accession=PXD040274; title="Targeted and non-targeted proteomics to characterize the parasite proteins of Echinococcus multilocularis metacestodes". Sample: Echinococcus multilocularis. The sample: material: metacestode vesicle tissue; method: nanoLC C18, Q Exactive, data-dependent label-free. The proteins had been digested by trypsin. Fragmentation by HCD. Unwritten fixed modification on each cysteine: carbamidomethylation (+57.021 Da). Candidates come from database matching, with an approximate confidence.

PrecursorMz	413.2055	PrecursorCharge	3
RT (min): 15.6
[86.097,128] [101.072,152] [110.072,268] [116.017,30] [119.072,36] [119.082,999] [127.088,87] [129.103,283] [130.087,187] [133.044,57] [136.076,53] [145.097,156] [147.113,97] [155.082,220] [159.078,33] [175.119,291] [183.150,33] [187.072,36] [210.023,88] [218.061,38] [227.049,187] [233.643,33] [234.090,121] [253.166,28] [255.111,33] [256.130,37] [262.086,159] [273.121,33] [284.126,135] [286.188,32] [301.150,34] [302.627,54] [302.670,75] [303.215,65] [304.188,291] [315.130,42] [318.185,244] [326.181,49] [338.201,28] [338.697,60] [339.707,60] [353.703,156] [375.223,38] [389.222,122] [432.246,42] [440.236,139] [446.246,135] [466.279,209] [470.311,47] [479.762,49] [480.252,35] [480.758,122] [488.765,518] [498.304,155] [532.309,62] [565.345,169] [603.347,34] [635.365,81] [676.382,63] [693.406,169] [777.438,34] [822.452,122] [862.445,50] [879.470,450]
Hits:
1) TCPGEQVYKR (prob. 0.99)
Mods: only the fixed ones | Elemental formula: C52H84N16O17S | Precursor error: +2.1 ppm | Intensity explained: 40% | Backbone bonds with an ion: 8 of 9 | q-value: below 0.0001 | Protein: Rab GDP dissociation inhibitor (EmuJ_000767200, A0A068YD19) | Species: Echinococcus multilocularis | Measured neutral mass: 1236.595 Da
Assigned peaks: 101.072 immonium Q, 133.044 immonium C(cam), 136.076 immonium Y, 175.119 y1, 233.643 y3 2+, 234.090 a2, 262.086 b2, 284.126 internal-PGE, 286.188 y2-NH3, 303.215 y2, 315.130 internal-GEQ, 326.181 y8 3+, 338.697 y5-NH3 2+, 440.236 y7 2+, 466.279 y3, 479.762 y8-H2O 2+, 480.252 y8-NH3 2+, 488.765 y8 2+, 565.345 y4, 676.382 y5-NH3, 693.406 y5, 822.452 y6, 862.445 y7-NH3, 879.470 y7
Another precursor seems to contribute: LRVEHAANSLK/3 at m/z 413.24, with 147.113 y1, 498.304 b4, 532.309 y5, 603.347 y6, 635.365 b5, 777.438 b7